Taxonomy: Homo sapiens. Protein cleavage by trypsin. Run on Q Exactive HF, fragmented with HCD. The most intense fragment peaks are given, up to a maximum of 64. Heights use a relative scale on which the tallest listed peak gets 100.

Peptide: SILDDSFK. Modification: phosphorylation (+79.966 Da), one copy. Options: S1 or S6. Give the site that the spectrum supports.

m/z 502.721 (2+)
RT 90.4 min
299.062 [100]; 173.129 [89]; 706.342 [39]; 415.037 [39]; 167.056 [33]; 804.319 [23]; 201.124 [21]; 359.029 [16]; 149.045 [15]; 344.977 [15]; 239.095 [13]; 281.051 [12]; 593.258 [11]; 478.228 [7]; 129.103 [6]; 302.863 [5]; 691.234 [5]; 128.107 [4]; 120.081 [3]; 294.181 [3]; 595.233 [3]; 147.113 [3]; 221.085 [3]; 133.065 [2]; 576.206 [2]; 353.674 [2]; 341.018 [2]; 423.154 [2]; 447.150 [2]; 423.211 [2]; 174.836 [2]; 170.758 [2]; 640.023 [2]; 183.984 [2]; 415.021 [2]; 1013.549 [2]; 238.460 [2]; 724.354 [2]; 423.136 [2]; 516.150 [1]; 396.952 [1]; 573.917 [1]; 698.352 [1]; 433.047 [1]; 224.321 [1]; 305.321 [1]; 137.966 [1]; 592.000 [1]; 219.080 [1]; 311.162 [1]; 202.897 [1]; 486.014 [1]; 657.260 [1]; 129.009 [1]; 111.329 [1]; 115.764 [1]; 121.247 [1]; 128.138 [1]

The ions b(2) at 201.124, y(5) at 691.234 and y(6) at 804.319 fit S6 and not S1. SILDDS[+79.9663]FK, with S6 as the site.

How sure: 0.99
Peak assignments:
173.129,a(2)
706.342,y(6)-H3PO4
804.319,y(6)
201.124,b(2)
593.258,y(5)-H3PO4
478.228,y(4)-H3PO4
129.103,y(1)-H2O
691.234,y(5)
120.081,Imm-F
294.181,y(2)
147.113,y(1)
576.206,y(4)
353.674,y(6)-H3PO4++